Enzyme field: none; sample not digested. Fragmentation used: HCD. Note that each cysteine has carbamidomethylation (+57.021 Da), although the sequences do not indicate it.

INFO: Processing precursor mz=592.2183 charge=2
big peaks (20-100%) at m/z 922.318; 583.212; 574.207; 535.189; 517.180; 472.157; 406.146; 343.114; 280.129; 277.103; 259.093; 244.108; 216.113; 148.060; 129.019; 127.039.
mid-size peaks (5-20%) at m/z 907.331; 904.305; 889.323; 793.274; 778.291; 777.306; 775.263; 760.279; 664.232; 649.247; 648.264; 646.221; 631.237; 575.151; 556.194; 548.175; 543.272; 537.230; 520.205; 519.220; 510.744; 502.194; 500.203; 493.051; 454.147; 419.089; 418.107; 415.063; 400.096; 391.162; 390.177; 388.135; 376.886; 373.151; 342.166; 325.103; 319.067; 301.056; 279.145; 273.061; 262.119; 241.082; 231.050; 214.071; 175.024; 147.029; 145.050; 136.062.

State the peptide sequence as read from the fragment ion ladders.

From precursor m/z 592.2183 and charge 2+, the neutral mass comes to 1182.422 Da.

y ladder, read from the C-terminal end, beginning with water plus a proton (19.018):
y1 148.060: +129.042 = E
y2 277.103: +129.043 = E
y3 406.146: +129.043 = E
y4 535.189: +129.043 = E
y5 664.232: +129.043 = E
y6 793.274: +129.042 = E
y7 922.318: +129.044 = E
From: last y ion; to: whole peptide (MH+); difference: 261.11 = a gap that fits F + N (order open)

Beginning at a proton (1.007), read the b ions from the N-terminus:
b(n) 262.119: +261.112 = a gap that fits F + N (order open)
b(n) 391.162: +129.043 = E
b(n) 520.205: +129.043 = E
b(n) 649.247: +129.042 = E
b(n) 778.291: +129.044 = E
b(n) 907.331: +129.040 = E
Mass difference, last b ion to MH+ minus H2O: 258.09 = a gap consistent with E + E

The steps fix [261.112 Da]EEEEEEE, where a mass stands for residues that they leave open.

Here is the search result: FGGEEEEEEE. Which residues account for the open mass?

261.112 Da is FGG, whose residues add up to 261.111.
Total: 1182.420 Da calculated, 1182.422 Da from the precursor.

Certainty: 0.99
Peak assignments: y1 148.060, b3-H2O 244.108, y2-H2O 259.093, b3 262.119, y2 277.103, b4-H2O 373.151, y3-H2O 388.135, b4 391.162, y3 406.146, b5-H2O 502.194, y4-H2O 517.180, b5 520.205, y4 535.189, precursor-H2O^2 583.212, b6-H2O 631.237, y5-H2O 646.221, b6 649.247, y5 664.232, b7-H2O 760.279, y6-H2O 775.263, b7 778.291, y6 793.274, b8-H2O 889.323, y7-H2O 904.305, b8 907.331, y7 922.318